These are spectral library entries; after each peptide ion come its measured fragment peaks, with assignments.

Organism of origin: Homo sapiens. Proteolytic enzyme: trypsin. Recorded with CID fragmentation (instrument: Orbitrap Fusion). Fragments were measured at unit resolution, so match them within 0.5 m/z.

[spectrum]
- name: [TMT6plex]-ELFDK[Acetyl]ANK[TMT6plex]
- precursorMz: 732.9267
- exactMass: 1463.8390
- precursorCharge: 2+
230.26 (20.9)
331.36 (12.3)
359.20 (38.0) b1
376.34 (29.0) y1
444.26 (8.5) a2
472.27 (37.0) b2
473.31 (8.4)
490.23 (30.2) y2
561.30 (27.7) y3
574.33 (6.3)
591.26 (10.3) a3
618.18 (5.6)
619.28 (33.0) b3
636.33 (8.2)
637.36 (5.5)
654.52 (8.4)
655.45 (7.0)
659.54 (8.7)
662.36 (6.8)
665.65 (5.7)
682.98 (8.8)
689.26 (9.6)
692.83 (8.7)
693.93 (6.4)
695.81 (7.3)
696.67 (6.0)
697.74 (13.6)
699.96 (6.2)
700.98 (100.0)
702.85 (6.4)
704.34 (6.0)
705.25 (5.5)
706.14 (7.9)
706.89 (6.3)
708.20 (11.8)
710.09 (14.5)
711.31 (51.0)
712.16 (13.6)
713.23 (21.2)
714.49 (20.9) y4-NH3
715.34 (19.2)
717.02 (50.7)
718.41 (8.3)
719.08 (5.7)
720.43 (10.8)
721.52 (12.9)
722.81 (5.5)
724.07 (66.7) p-H2O++
725.15 (5.5)
751.35 (5.5)
846.45 (27.6) y5
904.45 (20.7) b5
947.80 (5.5)
975.47 (18.6) b6
993.58 (32.9) y6
1089.66 (17.4) b7 or y7-NH3
1090.72 (7.0)
1106.98 (36.9)
1235.82 (11.0)
1306.82 (18.7)
1307.89 (34.6)
1308.90 (11.5)
1309.77 (16.5)
1310.84 (17.1)
Probability correct: 98%

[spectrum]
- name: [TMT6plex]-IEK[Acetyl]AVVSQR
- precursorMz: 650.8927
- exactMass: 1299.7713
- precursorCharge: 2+
230.13 (17.7)
248.30 (10.1)
343.34 (18.4) b1
442.22 (8.5)
462.98 (15.3)
472.21 (10.6) b2
473.17 (31.2)
474.26 (12.5)
489.04 (10.0)
524.69 (8.8)
528.36 (9.8)
534.44 (8.5)
536.22 (8.6)
560.66 (8.8)
571.12 (8.2)
576.66 (10.2)
584.65 (10.9)
588.64 (10.9)
592.29 (9.8)
593.25 (8.1)
594.17 (8.3)
595.44 (9.8)
597.18 (10.7)
598.40 (7.9)
607.11 (14.6)
610.39 (12.4)
612.03 (8.6)
614.15 (9.1)
614.83 (8.3)
617.85 (16.0)
619.01 (27.6)
620.92 (10.5)
623.10 (13.7)
623.81 (9.6)
624.46 (14.5) b3-H2O
625.51 (9.3)
627.70 (22.5)
628.80 (17.4)
629.98 (45.1)
631.47 (15.2)
633.12 (43.9)
634.55 (39.7)
635.79 (35.9)
638.07 (18.1)
639.04 (20.7)
639.97 (22.7)
642.01 (100.0) p-H2O++
659.13 (7.8) y6
713.46 (22.8) b4
751.24 (8.9)
771.53 (9.6)
800.57 (8.5)
812.40 (20.0) b5 or y7-NH3
828.53 (16.3)
829.49 (17.2) y7
859.66 (11.4)
911.51 (19.4) b6
958.55 (34.0) y8
1071.69 (12.7)
1142.82 (14.8)
1143.79 (21.0)
1144.87 (12.5)
1145.74 (16.2)
1146.71 (12.4)
Probability correct: 99%